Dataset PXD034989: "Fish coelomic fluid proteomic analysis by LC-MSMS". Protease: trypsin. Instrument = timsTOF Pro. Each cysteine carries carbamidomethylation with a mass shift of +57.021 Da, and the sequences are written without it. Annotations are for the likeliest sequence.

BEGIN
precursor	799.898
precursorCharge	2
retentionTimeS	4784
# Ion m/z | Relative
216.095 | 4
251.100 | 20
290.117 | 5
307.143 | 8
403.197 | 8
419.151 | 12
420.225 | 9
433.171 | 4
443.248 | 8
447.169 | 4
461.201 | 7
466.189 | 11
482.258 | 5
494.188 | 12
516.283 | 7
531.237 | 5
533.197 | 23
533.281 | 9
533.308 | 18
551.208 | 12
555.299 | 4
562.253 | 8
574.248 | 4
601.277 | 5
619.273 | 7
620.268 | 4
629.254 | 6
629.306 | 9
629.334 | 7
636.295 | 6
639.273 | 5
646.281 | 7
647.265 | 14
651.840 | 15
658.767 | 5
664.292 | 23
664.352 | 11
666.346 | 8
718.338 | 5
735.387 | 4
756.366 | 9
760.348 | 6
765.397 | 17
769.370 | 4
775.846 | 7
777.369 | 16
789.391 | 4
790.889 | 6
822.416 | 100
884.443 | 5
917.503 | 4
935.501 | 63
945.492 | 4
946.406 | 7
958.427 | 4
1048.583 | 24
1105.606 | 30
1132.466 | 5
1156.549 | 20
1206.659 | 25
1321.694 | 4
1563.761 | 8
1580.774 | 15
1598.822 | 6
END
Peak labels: {"y2": 307.143, "y3": 420.225, "y4": 533.308, "y5": 664.352, "y6": 765.397, "y7": 822.416, "y8": 935.501, "y9": 1048.583, "y10": 1105.606, "y11": 1206.659, "b4": 494.188, "b5": 551.208, "b6": 664.292, "b7": 777.369, "y2-17": 290.117, "y3-17": 403.197, "y4-17": 516.283, "y8-18": 917.503, "y12-18(2+)": 651.840, "b5-18": 533.197, "b6-18": 646.281, "b6-17": 647.265, "b7-17": 760.348, "a2": 251.100, "a4": 466.189, "a6": 636.295, "parent-18(2+)": 790.889, "int. NT": 216.095}
First choice: DYNTGLIGTMLICK, 99%
Elemental formula: C69H115N17O22S2
Monoisotopic mass: 1597.7844 Da
Intensity explained: 68%
Bond coverage: 10 of 13
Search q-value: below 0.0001
Precursor neutral mass: 1597.781 Da
Residues the ladder does not order: D1-N3, C13-K14